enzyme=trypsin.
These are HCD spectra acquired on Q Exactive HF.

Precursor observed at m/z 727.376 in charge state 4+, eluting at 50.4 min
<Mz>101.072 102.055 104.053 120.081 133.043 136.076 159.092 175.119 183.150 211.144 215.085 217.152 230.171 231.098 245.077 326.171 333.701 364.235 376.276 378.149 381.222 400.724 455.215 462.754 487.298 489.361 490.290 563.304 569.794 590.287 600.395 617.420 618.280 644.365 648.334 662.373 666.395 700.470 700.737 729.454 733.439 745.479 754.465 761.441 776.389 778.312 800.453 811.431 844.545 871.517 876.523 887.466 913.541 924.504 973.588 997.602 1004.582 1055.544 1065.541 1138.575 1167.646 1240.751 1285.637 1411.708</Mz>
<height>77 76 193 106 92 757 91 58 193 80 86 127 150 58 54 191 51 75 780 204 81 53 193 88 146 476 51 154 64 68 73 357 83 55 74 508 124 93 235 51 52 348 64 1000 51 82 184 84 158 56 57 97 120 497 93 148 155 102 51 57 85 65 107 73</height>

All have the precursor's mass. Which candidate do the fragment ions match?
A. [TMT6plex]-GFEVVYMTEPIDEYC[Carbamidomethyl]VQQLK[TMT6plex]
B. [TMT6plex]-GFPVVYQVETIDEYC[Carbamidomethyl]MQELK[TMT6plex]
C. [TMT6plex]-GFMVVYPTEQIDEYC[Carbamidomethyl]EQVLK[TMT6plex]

[TMT6plex]-GFEVVYMTEPIDEYC[Carbamidomethyl]VQQLK[TMT6plex], candidate A.

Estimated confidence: secure
Fragment assignments: 101.072 (imm. Q); 102.055 (imm. E); 104.053 (imm. M); 120.081 (imm. F); 133.043 (imm. C(cam)); 136.076 (imm. Y); 183.150 (int. PI-CO); 211.144 (int. PI); 230.171 (whole tag); 231.098 (int. TE); 245.077 (int. DE); 326.171 (int. PID); 376.276 (y_1); 455.215 (int. EPID); 489.361 (y_2); 563.304 (b_3); 600.395 (y_3-NH3); 617.420 (y_3); 618.280 (int. PIDEY); 644.365 (b_4-H2O); 662.373 (b_4); 745.479 (y_4); 761.441 (b_5); 778.312 (int. PIDEYC[Carbamidomethyl]); 811.431 (y_11++); 844.545 (y_5); 924.504 (b_6); 1004.582 (y_6); 1055.544 (b_7); 1138.575 (b_8-H2O); 1167.646 (y_7); 1285.637 (b_9); 1411.708 (y_9)